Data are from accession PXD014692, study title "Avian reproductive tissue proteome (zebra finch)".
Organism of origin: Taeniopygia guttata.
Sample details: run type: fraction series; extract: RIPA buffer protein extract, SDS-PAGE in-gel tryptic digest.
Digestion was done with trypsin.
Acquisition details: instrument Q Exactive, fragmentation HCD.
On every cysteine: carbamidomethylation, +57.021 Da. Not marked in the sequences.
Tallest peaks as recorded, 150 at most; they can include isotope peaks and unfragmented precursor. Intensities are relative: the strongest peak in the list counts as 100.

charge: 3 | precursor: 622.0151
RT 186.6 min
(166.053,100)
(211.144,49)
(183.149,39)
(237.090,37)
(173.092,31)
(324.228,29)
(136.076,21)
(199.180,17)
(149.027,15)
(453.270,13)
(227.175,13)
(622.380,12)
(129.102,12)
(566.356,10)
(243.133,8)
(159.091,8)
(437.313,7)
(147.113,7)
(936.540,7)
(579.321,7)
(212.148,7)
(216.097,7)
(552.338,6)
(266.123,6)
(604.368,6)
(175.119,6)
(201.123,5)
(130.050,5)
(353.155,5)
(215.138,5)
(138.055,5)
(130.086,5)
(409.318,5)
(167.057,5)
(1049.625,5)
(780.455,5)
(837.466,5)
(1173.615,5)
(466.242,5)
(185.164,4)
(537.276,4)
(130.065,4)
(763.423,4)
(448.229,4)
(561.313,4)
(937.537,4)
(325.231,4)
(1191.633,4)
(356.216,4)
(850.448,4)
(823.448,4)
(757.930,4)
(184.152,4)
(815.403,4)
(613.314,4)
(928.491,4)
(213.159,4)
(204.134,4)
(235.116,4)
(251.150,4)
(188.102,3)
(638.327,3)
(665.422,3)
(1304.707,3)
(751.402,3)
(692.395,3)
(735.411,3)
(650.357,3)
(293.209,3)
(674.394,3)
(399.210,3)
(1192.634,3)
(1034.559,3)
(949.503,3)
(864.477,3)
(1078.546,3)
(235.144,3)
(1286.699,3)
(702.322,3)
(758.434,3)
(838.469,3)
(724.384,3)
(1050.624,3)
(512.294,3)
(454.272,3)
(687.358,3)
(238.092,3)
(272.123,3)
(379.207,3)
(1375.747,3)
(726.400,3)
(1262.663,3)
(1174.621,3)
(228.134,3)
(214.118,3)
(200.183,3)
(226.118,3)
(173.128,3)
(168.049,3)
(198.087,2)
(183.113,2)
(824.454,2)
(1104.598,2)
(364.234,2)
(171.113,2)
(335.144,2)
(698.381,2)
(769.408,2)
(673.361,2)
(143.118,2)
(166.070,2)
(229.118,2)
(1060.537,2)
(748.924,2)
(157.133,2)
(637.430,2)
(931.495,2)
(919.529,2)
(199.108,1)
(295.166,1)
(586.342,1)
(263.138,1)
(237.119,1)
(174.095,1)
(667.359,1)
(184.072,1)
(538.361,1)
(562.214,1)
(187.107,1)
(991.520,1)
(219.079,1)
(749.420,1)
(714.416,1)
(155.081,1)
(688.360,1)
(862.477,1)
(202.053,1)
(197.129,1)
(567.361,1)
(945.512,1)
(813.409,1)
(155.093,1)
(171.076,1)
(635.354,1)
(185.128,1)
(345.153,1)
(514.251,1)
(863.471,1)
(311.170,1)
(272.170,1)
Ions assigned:
ion	m/z
y1	166.053
b2	211.144
a2	183.149
y2	237.090
y2-CH4SO	173.092
b3	324.228
internal IL-CO	199.180
internal PILE	453.270
internal IL	227.175
b5	566.356
internal LE	243.133
b4	437.313
b9	936.540
b2 13C	212.148
internal QS	216.097
internal PILEV	552.338
internal HQ	266.123
internal SL	201.123
internal HQS	353.155
internal LE-CO	215.138
a4	409.318
y1 13C	167.057
b10	1049.625
b7	780.455
b8	837.466
internal IHQS	466.242
internal VI-CO	185.164
b9 13C	937.537
b3 13C	325.231
internal ILE	356.216
b14 2+	757.930
a2 13C	184.152
y7	815.403
y8	928.491
internal VI	213.159
internal IH	251.150
internal QS-CO	188.102
y6-CH4SO	638.327
b6	665.422
y6	702.322
b14 2+ 13C	758.434
b8 13C	838.469
b10 13C	1050.624
internal PILE 13C	454.272
y2 13C	238.092
internal VDG	272.123
internal IHQ	379.207
internal IL-CO 13C	200.183
internal SL-CO	173.128
internal QS-H2O	198.087
internal SL-H2O	183.113
internal IIH	364.234
internal HQS-H2O	335.144
internal EV	229.118
b14-H2O 2+	748.924
internal LA-CO	157.133
a6	637.430
y2-CH4SO 13C	174.095
a5	538.361
y2-H2O	219.079
b14-H2O 2+ 13C	749.420
b13 2+	714.416
b5 13C	567.361
internal LA	185.128
Match: LPILEVDGVIIHQSLAM[+15.9949] - 99%
Modified residues: oxidation on M17
Formula: C84H142N20O25S
Calculated mass: 1863.0176 Da
Bonds covered: 14 of 16
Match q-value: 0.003
Protein match: Hematopoietic prostaglandin D synthase (HPGDS, H0YY59)
Position in protein: 96-112
Specificity: one end was not made by the enzyme